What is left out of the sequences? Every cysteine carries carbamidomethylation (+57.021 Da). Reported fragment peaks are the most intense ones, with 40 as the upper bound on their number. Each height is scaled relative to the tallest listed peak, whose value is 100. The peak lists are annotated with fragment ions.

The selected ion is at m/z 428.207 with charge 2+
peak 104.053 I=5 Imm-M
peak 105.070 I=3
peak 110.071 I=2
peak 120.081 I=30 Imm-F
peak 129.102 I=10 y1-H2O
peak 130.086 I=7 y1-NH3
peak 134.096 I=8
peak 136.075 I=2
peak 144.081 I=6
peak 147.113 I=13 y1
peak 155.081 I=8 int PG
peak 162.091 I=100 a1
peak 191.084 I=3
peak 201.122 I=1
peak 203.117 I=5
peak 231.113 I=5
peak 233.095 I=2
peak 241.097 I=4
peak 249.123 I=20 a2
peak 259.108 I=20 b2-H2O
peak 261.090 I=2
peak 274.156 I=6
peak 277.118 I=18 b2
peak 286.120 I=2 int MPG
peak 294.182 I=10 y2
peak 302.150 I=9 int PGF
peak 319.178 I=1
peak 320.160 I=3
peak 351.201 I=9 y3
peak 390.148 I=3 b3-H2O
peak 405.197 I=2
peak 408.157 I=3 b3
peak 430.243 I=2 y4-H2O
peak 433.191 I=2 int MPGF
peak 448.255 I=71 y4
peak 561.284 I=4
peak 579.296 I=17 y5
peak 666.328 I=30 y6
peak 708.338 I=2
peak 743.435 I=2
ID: [Acetyl]-FSMPGFK (prob. 0.99)
Modifications: acetylation on the N-terminus; Chemical formula: C41H58N8O10S; Monoisotopic mass: 854.3997 Da; Matched intensity: 86%; Protein: Neuroblast differentiation-associated protein AHNAK (AHNAK, Q09666); Protein's organism: Homo sapiens; Measured neutral mass: 854.399 Da

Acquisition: Species sampled: Homo sapiens. The protease used was trypsin. Fragmentation: HCD.